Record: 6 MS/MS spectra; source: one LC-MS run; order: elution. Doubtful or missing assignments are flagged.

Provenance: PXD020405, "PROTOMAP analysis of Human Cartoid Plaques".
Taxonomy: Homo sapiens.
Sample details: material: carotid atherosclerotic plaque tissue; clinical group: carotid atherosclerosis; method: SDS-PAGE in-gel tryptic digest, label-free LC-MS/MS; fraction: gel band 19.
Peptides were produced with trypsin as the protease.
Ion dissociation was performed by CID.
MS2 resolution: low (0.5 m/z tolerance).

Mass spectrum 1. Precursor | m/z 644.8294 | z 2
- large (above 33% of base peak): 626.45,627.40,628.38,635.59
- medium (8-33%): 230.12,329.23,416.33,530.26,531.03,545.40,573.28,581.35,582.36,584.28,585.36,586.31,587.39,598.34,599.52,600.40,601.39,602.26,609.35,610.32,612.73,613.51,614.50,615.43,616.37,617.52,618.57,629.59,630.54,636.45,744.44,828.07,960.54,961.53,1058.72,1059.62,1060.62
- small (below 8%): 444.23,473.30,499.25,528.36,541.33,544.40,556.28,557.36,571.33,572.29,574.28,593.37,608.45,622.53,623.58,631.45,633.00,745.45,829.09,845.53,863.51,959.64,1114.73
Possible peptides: no reliable match

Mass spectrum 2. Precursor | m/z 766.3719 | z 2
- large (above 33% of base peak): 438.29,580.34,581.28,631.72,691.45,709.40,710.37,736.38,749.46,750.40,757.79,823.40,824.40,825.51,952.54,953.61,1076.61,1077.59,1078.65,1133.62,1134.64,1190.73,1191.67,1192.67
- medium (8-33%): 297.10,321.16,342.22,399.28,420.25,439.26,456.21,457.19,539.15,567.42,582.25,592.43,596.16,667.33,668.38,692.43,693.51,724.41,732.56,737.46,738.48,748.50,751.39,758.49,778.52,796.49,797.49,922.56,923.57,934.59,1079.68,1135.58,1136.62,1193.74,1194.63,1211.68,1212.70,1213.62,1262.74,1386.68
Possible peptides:
#1 AGAAAGGPGVSGVC[Carbamidomethyl]VC[Propionamide]K	0.75
Marked peaks:
* 321.16 = y2
* 420.25 = y3
* 580.34 = y4
* 736.38 = y6
* 823.40 = y7
* 922.56 = y8
* 1076.61 = y10
* 1133.62 = y11
* 567.42 = y11 2+
* 1190.73 = y12
* 342.22 = b5
* 399.28 = b6
* 456.21 = b7
* 709.40 = b10
* 796.49 = b11
* 952.54 = b13
* 1211.68 = b15
* 1386.68 = y15-NH3
* 438.29 = b7-H2O
* 592.43 = b9-H2O
* 691.45 = b10-H2O
* 778.52 = b11-H2O
* 934.59 = b13-H2O
* 757.79 = prec-H2O 2+
* 439.26 = b7-H2O M+1

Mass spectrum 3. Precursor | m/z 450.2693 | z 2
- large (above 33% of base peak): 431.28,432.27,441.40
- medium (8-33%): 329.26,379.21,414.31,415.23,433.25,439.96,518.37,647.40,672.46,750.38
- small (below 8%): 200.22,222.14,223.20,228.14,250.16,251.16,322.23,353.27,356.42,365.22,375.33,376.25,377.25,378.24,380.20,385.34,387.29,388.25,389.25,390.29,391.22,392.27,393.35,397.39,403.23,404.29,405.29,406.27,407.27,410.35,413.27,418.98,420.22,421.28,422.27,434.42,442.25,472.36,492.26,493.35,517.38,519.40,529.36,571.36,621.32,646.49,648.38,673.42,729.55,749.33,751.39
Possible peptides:
#1 IKHLEEK with an M+3 precursor	0.25
#2 HLELKEK with an M+3 precursor	0.25
#3 HIKELEK with an M+3 precursor	0.10
Marked peaks (best match):
* 405.29 = y3
* 518.37 = y4
* 379.21 = b3
* 492.26 = b4
* 621.32 = b5
* 750.38 = b6
* 439.96 = prec-H2O 2+
* 519.40 = y4 M+1
* 751.39 = b6 M+1

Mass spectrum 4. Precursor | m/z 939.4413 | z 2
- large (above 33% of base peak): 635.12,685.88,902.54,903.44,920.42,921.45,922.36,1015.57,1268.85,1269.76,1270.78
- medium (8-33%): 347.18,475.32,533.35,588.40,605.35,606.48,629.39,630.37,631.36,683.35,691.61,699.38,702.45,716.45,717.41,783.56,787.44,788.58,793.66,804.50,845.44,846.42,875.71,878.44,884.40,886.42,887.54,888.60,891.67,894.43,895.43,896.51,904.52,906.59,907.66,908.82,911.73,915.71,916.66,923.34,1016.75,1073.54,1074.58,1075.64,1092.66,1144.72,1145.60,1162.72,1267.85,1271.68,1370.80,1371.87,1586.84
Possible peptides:
#1 QYTS[Formyl]PEEIDAQLQAEK	0.55
#2 QYT[Formyl]SPEEIDAQLQAEK	0.30
Taxon: Homo sapiens
Marked peaks (best match):
* 347.18 = y3
* 475.32 = y4
* 588.40 = y5
* 716.45 = y6
* 787.44 = y7
* 902.54 = y8
* 1015.57 = y9
* 1144.72 = y10
* 1370.80 = y12
* 685.88 = y12 2+
* 1586.84 = y14
* 875.71 = y15 2+
* 605.35 = b5
* 699.38 = y6-NH3
* 845.44 = b7-H2O
* 846.42 = b7-NH3
* 1073.54 = b9-H2O
* 788.58 = y7 M+1
* 1016.75 = y9 M+1
* 1074.58 = b9-H2O M+1
* 1371.87 = y12 M+1

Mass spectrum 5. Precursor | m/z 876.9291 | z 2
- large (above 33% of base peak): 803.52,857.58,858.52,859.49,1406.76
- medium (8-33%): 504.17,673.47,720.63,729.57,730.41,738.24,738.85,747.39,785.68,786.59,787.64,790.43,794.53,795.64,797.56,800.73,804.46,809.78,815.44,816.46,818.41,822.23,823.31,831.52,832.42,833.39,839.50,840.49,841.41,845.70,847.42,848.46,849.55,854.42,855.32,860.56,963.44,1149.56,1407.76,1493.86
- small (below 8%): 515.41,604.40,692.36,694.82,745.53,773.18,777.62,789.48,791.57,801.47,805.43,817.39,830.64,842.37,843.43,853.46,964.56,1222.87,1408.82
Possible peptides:
#1 MQTDKPFDQTTISLQ	0.25
Marked peaks:
* 790.43 = y7
* 1149.56 = y10
* 1493.86 = y13
* 604.40 = b5
* 963.44 = b8
* 1406.76 = b12
* 831.52 = b7-NH3
* 673.47 = a6
* 747.39 = y13 2+ or b13 2+
* 964.56 = b8 M+1
* 1407.76 = b12 M+1

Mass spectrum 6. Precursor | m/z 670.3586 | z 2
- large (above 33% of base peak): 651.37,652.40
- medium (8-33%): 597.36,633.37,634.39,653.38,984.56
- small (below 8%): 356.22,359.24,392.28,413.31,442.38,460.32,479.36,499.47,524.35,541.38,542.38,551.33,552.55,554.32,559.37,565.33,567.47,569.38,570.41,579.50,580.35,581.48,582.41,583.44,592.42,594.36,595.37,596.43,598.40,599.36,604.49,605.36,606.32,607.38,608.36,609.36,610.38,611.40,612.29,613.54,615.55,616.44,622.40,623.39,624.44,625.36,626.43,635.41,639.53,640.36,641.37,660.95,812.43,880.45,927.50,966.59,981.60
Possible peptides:
#1 [Formyl]-TLLGDGPVVTDPK	0.40
Marked peaks:
* 359.24 = y3
* 460.32 = y4
* 559.37 = y5
* 812.43 = y8
* 927.50 = y9
* 984.56 = y10
* 356.22 = b3
* 413.31 = b4
* 880.45 = b9
* 981.60 = b10
* 640.36 = y6-H2O